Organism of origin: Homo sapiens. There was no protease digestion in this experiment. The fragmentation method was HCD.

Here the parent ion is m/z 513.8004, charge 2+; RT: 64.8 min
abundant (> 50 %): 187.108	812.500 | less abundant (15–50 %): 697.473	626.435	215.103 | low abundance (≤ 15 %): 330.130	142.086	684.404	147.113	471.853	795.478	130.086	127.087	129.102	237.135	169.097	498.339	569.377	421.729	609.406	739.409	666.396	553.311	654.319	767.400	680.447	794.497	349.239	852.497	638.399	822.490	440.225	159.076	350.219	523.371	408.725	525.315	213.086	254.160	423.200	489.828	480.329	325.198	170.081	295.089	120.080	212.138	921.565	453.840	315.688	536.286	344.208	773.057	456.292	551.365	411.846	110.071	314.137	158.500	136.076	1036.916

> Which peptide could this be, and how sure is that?
DVDAPRLLK
Confidence in the match: 0.99

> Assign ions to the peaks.
y1 +K 147.113; y5 626.435; y6 +A 697.473; y6++ 349.239; y7 +D 812.500; y8++ +V 456.292; b2 +DV 215.103; b3 +D 330.130; b6 +APR 654.319; b7 +L 767.400; y1-H2O 129.102; y1-NH3 130.086; y5-NH3 609.406; y6-NH3 680.447; y7-H2O 794.497; y7-NH3 795.478; a2 187.108; a7 739.409; int. AP 169.097; int. PR 254.160; int. APR 325.198; int. DAPR 440.225; int. PRLL 480.329

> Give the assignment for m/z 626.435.
The ion y5 accounts for m/z 626.435: the last 5 residues (PRLLK), charge 1+.

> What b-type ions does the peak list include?
b2, b3, b6 and b7.

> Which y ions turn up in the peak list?
y1, y5, y6, y7 and y8.